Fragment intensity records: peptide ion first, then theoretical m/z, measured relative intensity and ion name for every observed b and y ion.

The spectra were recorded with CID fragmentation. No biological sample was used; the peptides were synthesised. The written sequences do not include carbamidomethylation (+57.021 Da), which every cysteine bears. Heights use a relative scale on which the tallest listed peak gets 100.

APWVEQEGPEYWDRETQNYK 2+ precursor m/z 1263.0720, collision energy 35
mz:355.176 int:1.31 = b3
mz:424.219 int:5.91 = y3
mz:454.245 int:8.61 = b4
mz:552.278 int:2.85 = y4
mz:583.287 int:10.77 = b5
mz:653.325 int:13.56 = y5
mz:711.346 int:7.29 = b6
mz:766.344 int:0.18 = y11^2
mz:782.368 int:4.31 = y6
mz:840.389 int:28.42 = b7
mz:843.381 int:7.00 = y13^2
mz:872.392 int:0.80 = b14^2
mz:897.410 int:10.74 = b8
mz:907.903 int:3.02 = y14^2
mz:938.469 int:100.00 = y7
mz:971.932 int:10.22 = y15^2
mz:987.437 int:2.84 = b16^2
mz:994.463 int:0.89 = b9
mz:1036.453 int:23.65 = y16^2
mz:1051.466 int:5.21 = b17^2
mz:1053.496 int:23.35 = y8
mz:1123.505 int:16.08 = b10
mz:1239.575 int:19.86 = y9
mz:1286.569 int:6.68 = b11
mz:1402.639 int:26.76 = y10
mz:1472.648 int:3.68 = b12
mz:1531.681 int:1.10 = y11
mz:1587.675 int:32.06 = b13
mz:1628.734 int:21.53 = y12
mz:1685.755 int:75.10 = y13
mz:1743.776 int:5.91 = b14
mz:1814.798 int:14.95 = y14
mz:1872.819 int:10.28 = b15
mz:1942.857 int:9.07 = y15
mz:1973.866 int:7.27 = b16

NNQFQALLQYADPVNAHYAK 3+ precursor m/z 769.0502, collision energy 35
mz:218.150 int:0.21 = y2
mz:229.093 int:1.94 = b2
mz:295.158 int:0.32 = y5^2
mz:352.180 int:0.47 = y6^2
mz:357.152 int:6.63 = b3
mz:381.213 int:2.37 = y3
mz:450.240 int:21.83 = y8^2
mz:504.220 int:5.67 = b4
mz:507.754 int:7.35 = y9^2
mz:518.272 int:3.08 = y4
mz:543.272 int:2.86 = y10^2
mz:589.309 int:3.00 = y5
mz:624.804 int:11.29 = y11^2
mz:632.279 int:2.87 = b5
mz:688.833 int:11.65 = y12^2
mz:703.316 int:8.98 = b6
mz:703.352 int:8.98 = y6
mz:745.375 int:22.53 = y13^2
mz:801.917 int:21.59 = y14^2
mz:802.421 int:21.59 = y7
mz:816.400 int:5.22 = b7
mz:837.436 int:35.99 = y15^2
mz:899.473 int:25.49 = y8
mz:901.465 int:48.44 = y16^2
mz:929.484 int:3.41 = b8
mz:974.999 int:100.00 = y17^2
mz:1014.500 int:13.50 = y9
mz:1039.029 int:45.34 = y18^2
mz:1044.500 int:2.64 = b18^2
mz:1057.542 int:4.10 = b9
mz:1080.019 int:1.04 = b19^2
mz:1085.537 int:7.67 = y10
mz:1220.606 int:1.49 = b10
mz:1248.601 int:4.52 = y11
mz:1291.643 int:1.19 = b11
mz:1376.659 int:0.83 = y12
mz:1406.670 int:3.90 = b12
mz:1489.743 int:0.48 = y13
mz:1503.723 int:0.06 = b13
mz:1602.791 int:0.12 = b14
mz:1602.828 int:0.12 = y14